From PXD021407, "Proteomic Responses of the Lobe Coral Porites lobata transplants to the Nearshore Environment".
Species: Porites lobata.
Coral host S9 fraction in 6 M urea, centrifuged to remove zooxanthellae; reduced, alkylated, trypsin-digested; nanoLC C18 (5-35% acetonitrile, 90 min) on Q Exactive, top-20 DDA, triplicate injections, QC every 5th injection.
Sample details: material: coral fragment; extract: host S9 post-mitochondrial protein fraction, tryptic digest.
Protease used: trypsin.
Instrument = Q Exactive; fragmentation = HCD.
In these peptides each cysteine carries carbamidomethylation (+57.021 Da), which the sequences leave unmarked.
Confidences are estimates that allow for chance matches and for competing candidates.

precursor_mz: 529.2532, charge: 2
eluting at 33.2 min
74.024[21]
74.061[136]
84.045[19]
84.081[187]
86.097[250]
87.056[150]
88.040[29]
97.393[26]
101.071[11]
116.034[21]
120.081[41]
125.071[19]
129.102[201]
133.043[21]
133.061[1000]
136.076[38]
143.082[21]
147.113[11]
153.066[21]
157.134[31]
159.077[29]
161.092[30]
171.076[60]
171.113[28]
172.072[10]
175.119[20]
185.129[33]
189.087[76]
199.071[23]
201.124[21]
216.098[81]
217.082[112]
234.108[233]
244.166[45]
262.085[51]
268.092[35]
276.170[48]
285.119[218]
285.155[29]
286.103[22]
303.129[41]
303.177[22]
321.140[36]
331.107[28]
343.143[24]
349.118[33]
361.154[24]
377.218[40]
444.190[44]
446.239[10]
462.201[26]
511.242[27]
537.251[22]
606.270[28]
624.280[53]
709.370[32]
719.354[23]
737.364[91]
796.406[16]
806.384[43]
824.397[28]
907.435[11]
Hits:
* KFTCSLSTN [99%]
PTMs: only the fixed ones | Formula: C44H72N12O16S | Calculated mass: 1056.4910 Da | Error: +0.8 ppm | Matched intensity: 75% | Bond coverage: 7 of 8 | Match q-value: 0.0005 | From protein: Uncharacterized protein (PLOB_00033923, A0ABN8P3N8) | Taxon: Porites lobata | Precursor neutral mass: 1056.492 Da | Specificity: one end was not made by the enzyme
Interpreted peaks: T immonium (74.061), K-17 immonium (84.081), L/I immonium (86.097), N immonium (87.056), y1-17 (116.034), F immonium (120.081), C(cam) immonium (133.043), y1 (133.061), internal ST-28 (161.092), internal ST-18 (171.076), internal ST (189.087), internal SL (201.124), y2-18 (216.098), y2-17 (217.082), y2 (234.108), internal TC (262.085), b2 (276.170), y3-18 (303.129), y3 (321.140), internal TCS-18 (331.107), internal CSL-18 (343.143), internal TCS (349.118), internal CSL (361.154), b3 (377.218), internal TCSL (462.201), b4 (537.251), b5-18 (606.270), b5 (624.280), a6 (709.370), b6-18 (719.354), b6 (737.364), a7 (796.406), b7-18 (806.384), b7 (824.397), b8-18 (907.435)